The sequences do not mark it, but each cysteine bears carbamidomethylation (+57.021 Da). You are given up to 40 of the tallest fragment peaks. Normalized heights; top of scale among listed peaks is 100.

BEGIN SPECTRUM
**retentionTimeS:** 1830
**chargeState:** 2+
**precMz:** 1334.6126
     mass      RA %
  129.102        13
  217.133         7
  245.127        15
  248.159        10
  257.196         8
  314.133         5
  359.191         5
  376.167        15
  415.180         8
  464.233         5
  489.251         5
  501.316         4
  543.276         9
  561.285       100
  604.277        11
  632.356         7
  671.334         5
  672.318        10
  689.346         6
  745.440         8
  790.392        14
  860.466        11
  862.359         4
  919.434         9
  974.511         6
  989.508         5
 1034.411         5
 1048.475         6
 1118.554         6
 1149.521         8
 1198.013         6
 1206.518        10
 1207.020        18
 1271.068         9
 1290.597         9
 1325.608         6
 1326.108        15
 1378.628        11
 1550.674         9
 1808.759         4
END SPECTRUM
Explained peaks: y2 +TK = 248.16, y4 +SE = 464.23, y5 +P = 561.29, y6 +Q = 689.35, y7 +T = 790.39, y8 +E = 919.43, y9 +E = 1048.48, y10 +T = 1149.52, y12 +TQ = 1378.63, y14 +GD = 1550.67, y16 +EE = 1808.76, y21^2 = 1206.52, b2 +KK = 257.20, b4 +PF = 501.32, b5 +M = 632.36, b6 +L = 745.44, b7 +D = 860.47, b8 +E = 989.51, b9 +E = 1118.55, b11 +GD = 1290.60, y1-H2O = 129.10, y3-H2O = 359.19, y5-H2O = 543.28, y6-H2O = 671.33, y6-NH3 = 672.32, y21-NH3^2 = 1198.01, prec-H2O^2 = 1325.61, prec-NH3^2 = 1326.11, int. PF-CO = 217.13, int. PF = 245.13, int. PSE = 314.13, int. PFM = 376.17, int. PSET = 415.18, int. PFML = 489.25, int. PFMLD = 604.28, y21^2+i = 1207.02
Peptide matches: {"KKPFMLDEEGDTQTEETQPSETK": 0.99}
PTMs: none | Molecular formula: C112H178N28O45S | Calculated mass: 2667.2222 Da | Error: -4.3 ppm | Intensity explained: 94% | Cleavages seen: 16 of 22 | Protein match: Eukaryotic translation initiation factor 2 subunit 2 (EIF2S2, P20042) | Stretches of unproven order: P3-F4, G10-D11, T12-Q13, S20-E21, T22-K23

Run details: Source organism: Homo sapiens. Sample conditions: strain: HEK293; material: cells; extract: total proteome; method: SILAC labelling; fraction: 06. Digestion enzyme: trypsin. Ions fragmented via HCD.